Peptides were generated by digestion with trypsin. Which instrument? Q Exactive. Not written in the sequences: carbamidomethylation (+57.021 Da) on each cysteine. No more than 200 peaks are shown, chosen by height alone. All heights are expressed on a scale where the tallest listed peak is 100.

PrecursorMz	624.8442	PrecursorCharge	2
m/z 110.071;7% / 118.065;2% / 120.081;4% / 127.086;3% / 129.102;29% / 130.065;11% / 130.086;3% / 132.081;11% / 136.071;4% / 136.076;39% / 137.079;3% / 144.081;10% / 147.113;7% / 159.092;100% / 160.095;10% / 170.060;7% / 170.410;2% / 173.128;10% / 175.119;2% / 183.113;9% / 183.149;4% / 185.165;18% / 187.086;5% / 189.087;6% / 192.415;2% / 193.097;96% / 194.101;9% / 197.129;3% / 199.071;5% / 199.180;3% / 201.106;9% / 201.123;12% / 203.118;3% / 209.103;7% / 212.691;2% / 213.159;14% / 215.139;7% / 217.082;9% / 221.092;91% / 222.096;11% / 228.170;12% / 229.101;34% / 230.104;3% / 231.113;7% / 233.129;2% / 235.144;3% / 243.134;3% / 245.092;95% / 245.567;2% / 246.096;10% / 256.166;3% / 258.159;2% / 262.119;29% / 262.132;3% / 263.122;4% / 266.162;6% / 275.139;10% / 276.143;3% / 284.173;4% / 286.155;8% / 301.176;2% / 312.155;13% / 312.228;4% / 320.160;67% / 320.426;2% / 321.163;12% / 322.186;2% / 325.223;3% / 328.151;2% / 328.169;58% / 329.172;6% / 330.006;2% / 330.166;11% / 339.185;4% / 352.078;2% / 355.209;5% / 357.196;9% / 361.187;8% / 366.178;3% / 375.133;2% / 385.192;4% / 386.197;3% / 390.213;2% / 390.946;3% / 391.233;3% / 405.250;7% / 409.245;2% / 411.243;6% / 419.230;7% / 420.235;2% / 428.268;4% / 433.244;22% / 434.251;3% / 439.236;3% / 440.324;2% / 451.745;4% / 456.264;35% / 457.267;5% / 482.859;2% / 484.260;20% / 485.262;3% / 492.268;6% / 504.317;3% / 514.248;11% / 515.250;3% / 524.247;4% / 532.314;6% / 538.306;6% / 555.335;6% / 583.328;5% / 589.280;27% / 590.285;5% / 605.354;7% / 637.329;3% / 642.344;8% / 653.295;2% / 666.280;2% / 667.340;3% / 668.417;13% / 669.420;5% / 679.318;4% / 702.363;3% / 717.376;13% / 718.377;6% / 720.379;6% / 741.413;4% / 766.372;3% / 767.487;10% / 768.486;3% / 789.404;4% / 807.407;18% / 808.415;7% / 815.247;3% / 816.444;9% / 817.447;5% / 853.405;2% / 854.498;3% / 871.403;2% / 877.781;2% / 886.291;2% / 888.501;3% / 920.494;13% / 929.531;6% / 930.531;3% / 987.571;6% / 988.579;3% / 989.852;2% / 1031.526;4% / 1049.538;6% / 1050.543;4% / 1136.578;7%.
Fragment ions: 136.076 imm(Y) | 137.079 imm(Y) iso1 | 159.092 imm(W) | 160.095 imm(W) iso1 | 185.165 int. VI-CO | 193.097 a2+ | 194.101 a2+ iso1 | 201.106 int. PM-CO | 213.159 int. VI | 221.092 b2+ | 222.096 b2+ iso1 | 228.170 int. VK | 229.101 int. PM | 230.104 int. PM iso1 | 258.159 int. VW-CO | 262.119 y2+ | 263.122 y2+ iso1 | 286.155 int. VW | 312.228 int. VIV | 320.160 b3+ | 321.163 b3+ iso1 | 325.223 int. VKP | 328.169 int. PMV | 329.172 int. PMV iso1 | 357.196 int. KPM | 361.187 y3+ | 405.250 a4+ | 433.244 b4+ | 434.251 b4+ iso1 | 440.324 int. VIVK | 456.264 int. VKPM | 457.267 int. VKPM iso1 | 504.317 a5+ | 514.248 int. PMVW | 515.250 int. PMVW iso1 | 532.314 b5+ | 589.280 y5+ | 590.285 y5+ iso1 | 717.376 y6+ | 718.377 y6+ iso1 | 816.444 y7+ | 817.447 y7+ iso1 | 888.501 b8+ | 929.531 y8+ | 930.531 y8+ iso1 | 987.571 b9+ | 988.579 b9+ iso1
Matches: {"GYVIVKPMVWG": 0.99}
Mods: none
Theoretical neutral mass: 1247.6737 Da
Error: +0.2 ppm
Bonds covered: 7 of 10
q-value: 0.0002